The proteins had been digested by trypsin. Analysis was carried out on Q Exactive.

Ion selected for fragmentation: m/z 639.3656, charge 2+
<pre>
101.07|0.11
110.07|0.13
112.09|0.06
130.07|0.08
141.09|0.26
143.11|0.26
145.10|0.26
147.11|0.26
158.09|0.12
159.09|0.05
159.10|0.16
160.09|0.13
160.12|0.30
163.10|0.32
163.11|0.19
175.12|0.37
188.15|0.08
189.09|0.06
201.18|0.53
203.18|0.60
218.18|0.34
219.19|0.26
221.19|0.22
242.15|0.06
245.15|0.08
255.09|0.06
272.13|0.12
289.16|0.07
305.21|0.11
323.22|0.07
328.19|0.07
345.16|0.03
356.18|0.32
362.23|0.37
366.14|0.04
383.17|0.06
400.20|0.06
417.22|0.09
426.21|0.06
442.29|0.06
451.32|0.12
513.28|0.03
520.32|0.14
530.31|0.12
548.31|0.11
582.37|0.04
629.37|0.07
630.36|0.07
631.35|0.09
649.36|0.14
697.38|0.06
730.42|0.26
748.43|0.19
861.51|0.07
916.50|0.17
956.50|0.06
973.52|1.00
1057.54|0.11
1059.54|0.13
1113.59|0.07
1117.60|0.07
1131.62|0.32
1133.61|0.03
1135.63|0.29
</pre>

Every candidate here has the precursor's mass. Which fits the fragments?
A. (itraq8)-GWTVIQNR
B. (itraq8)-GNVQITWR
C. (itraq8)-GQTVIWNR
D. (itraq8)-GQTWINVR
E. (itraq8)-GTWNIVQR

Chosen: A ((itraq8)-GWTVIQNR). Matched b and y ion counts: 12 for A, 3 for B, 4 for C, 3 for D and 5 for E.

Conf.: confident, 99%
Labelled peaks: y1 = 175.12, y2 = 289.16, y3 = 417.22, y4 = 530.31, y5 = 629.37, y6 = 730.42, y7 = 916.50, b1 = 362.23, b2 = 548.31, b3 = 649.36, b4 = 748.43, b5 = 861.51, y1-NH3 = 158.09, y2-NH3 = 272.13, y3-NH3 = 400.20, y4-NH3 = 513.28, b3-H2O = 631.35, a2 = 520.32, parent-H2O++ = 630.36, imm Q = 101.07, imm R-NH3 = 112.09, imm W = 159.09, whole tag = 305.21